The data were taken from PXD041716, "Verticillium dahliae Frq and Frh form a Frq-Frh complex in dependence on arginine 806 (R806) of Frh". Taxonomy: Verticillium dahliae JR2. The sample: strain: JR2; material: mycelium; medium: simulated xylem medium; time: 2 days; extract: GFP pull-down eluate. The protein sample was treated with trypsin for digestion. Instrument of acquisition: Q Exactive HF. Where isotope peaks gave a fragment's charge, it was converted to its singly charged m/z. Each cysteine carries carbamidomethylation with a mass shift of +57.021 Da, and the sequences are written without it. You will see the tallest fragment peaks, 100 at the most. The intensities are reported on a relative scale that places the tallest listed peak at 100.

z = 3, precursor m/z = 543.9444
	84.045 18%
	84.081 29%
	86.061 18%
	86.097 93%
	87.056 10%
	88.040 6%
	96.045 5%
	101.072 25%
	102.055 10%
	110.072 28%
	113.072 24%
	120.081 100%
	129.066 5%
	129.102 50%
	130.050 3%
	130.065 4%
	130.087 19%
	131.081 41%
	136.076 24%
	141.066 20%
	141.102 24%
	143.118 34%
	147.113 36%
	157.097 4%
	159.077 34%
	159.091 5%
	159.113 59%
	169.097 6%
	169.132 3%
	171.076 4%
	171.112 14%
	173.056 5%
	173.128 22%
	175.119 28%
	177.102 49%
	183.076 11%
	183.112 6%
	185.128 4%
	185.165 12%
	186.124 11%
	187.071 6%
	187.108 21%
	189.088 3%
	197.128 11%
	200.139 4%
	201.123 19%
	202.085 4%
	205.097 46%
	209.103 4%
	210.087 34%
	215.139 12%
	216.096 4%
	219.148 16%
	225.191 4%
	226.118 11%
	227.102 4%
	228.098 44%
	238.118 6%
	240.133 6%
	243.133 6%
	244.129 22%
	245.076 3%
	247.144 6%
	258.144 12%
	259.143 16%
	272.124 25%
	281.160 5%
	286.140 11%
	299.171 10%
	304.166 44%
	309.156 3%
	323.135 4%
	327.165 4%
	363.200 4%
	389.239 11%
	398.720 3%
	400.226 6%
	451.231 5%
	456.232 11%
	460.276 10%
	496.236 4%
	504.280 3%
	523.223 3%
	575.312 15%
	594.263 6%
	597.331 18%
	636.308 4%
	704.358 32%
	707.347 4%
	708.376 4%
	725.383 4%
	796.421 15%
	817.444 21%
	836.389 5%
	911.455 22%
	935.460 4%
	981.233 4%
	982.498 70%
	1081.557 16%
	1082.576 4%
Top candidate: GTSVGFVADAQHALEK
Chance of being right: 99%
Alternatives: n/a
Mods: none
Intensity explained: 52%
Bond coverage: 10 of 15
Precursor neutral mass: 1628.811 Da
Stretches of unproven order: G1-T2, S3-F6, L14-E15
Assigned peaks:
Imm-E-H2O: 84.05
Imm-K-NH3: 84.08
Imm-L/I: 86.10
Imm-D: 88.04
Imm-Q: 101.07
Imm-E: 102.06
Imm-H: 110.07
Imm-F: 120.08
y_1-H2O: 129.10
y_1-NH3: 130.09
a_2: 131.08
b_2-H2O: 141.07
y_1: 147.11
b_2: 159.08
internal SVG-H2O: 226.12
b_3-H2O: 228.10
internal SVG: 244.13
y_2-H2O: 258.14
internal VAD: 286.14
y_5^2: 299.17
internal VGF: 304.17
b_4-H2O: 327.17
y_6^2: 363.20
y_3: 389.24
y_7^2: 398.72
internal HALE: 451.23
y_8^2: 456.23
y_4: 460.28
y_5: 597.33
y_6-NH3: 708.38
y_6: 725.38
y_7: 796.42
y_8: 911.46
y_9: 982.50
y_10: 1081.56